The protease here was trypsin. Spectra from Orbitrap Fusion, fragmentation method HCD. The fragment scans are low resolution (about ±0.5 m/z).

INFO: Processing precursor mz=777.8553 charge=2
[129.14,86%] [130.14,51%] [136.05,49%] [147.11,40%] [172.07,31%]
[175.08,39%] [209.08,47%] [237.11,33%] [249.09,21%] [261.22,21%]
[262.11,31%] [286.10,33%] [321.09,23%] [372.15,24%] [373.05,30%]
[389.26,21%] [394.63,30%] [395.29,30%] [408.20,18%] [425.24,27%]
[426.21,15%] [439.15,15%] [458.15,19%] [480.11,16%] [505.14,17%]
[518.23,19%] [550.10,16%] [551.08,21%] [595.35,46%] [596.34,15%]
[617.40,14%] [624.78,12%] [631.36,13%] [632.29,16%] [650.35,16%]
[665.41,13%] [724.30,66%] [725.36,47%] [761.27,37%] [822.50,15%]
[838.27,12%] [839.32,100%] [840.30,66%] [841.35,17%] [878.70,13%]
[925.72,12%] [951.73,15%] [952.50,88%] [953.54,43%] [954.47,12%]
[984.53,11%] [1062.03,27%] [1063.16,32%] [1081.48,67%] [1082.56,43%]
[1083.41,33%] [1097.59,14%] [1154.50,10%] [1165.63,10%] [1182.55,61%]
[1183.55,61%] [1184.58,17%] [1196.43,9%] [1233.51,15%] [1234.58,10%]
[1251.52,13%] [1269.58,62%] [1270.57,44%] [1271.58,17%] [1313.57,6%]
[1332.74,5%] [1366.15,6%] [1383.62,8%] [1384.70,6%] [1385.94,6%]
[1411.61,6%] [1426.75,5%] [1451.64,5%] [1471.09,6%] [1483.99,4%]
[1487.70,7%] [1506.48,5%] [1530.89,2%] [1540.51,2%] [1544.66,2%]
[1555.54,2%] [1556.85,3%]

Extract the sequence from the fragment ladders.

The neutral mass is 1553.696 Da for the 2+ precursor at m/z 777.8553.

y ladder (C-terminus first), start = water + proton (19.018):
y1 175.08: +156.06 = R
y2 262.11: +87.03 = S
y3 425.24: +163.13 = Y
y5 595.35: +170.11 = possibly A + V, or G + L/I (order not shown)
y6 724.30: +128.95 = E
y7 839.32: +115.02 = D
y8 952.50: +113.18 = L/I
y9 1081.48: +128.98 = E
y10 1182.55: +101.07 = T
y11 1269.58: +87.03 = S
y12 1383.62: +114.04 = N
What is left from the last y ion to MH+: 171.08 = possibly G + N (order not shown)

b ladder, read from the N-terminal end, beginning with a proton (1.007):
b2 172.07: +171.06 = possibly G + N (order not shown)
b3 286.10: +114.03 = N
b4 373.05: +86.95 = S

Partial sequence: [171.06 Da]NSTELDE[170.11 Da]YSR. Mass does not tell L from I, so L stands for either.

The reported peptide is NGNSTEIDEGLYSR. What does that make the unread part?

- NG: calculated 171.064, observed 171.06
- GL: calculated 170.106, observed 170.11
Its calculated mass is 1553.696 Da, and the precursor gives 1553.696.

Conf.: high
Matched peaks:
mz,ion
175.08,y1
262.11,y2
425.24,y3
595.35,y5
724.30,y6
839.32,y7
952.50,y8
1081.48,y9
1182.55,y10
1269.58,y11
1383.62,y12
172.07,b2
286.10,b3
373.05,b4
408.20,y3-NH3
1251.52,y11-H2O
136.05,Y immonium
596.34,y5 isotope
840.30,y7 isotope
953.54,y8 isotope
1082.56,y9 isotope
1270.57,y11 isotope
1384.70,y12 isotope